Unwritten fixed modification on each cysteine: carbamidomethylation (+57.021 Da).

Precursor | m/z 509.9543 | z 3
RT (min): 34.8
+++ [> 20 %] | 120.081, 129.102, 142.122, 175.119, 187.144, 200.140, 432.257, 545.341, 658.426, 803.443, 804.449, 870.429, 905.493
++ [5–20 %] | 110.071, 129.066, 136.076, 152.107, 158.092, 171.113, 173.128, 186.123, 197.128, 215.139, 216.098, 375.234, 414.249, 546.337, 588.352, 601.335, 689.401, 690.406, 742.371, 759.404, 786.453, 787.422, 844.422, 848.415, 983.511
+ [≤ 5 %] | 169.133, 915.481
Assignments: y1-NH3 = 158.09, int. LG = 171.11, y1 = 175.12, b2 = 200.14, y3 = 375.23, y4-H2O = 414.25, y4 = 432.26, y5 = 545.34, y6 = 658.43, b7 = 742.37, b8 = 870.43, b9 = 983.51
Candidates:
  AKLGDQEQIIGTVR, probability 99%
Mass error: -0.4 ppm | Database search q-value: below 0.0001 | Neutral mass: 1526.841 Da

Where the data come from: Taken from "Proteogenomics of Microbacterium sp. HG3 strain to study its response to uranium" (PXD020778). The analysed material came from Microbacterium sp. Recorded for this sample: strain: HG3. Proteins were subjected to digestion with trypsin. Spectra were acquired on Q Exactive HF.